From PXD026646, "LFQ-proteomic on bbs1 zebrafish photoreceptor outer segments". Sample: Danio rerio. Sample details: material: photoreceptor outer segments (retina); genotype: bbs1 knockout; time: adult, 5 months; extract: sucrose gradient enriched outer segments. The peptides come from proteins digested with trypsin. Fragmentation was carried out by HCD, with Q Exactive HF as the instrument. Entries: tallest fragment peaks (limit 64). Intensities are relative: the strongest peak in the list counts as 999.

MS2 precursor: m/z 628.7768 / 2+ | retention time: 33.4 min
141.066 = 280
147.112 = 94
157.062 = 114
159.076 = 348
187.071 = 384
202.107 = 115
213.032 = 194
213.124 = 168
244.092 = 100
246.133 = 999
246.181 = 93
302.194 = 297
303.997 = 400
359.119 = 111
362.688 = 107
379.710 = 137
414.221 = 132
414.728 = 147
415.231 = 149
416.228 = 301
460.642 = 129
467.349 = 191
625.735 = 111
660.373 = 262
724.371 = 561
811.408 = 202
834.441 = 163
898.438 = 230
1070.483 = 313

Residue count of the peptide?
12 amino acid residues.

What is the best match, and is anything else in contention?
GEGDSSPSM[Oxidation]VFK
Confidence: almost certain

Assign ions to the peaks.
y1 = 147.112; a2 = 159.076; b2 = 187.071; b3 = 244.092; b4 = 359.119; y6^2 = 362.688; y6-CH4SO = 660.373; y6 = 724.371; y7 = 811.408; y8-CH4SO = 834.441; y8 = 898.438; y10 = 1070.483

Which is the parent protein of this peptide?
Neural cell adhesion molecule 1b isoform X1 (ncam1b, A0A8M3B0V3), residues 594 to 605.

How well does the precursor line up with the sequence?
theoretical_mz=628.7768; error=0.0 ppm.

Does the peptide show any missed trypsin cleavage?
No.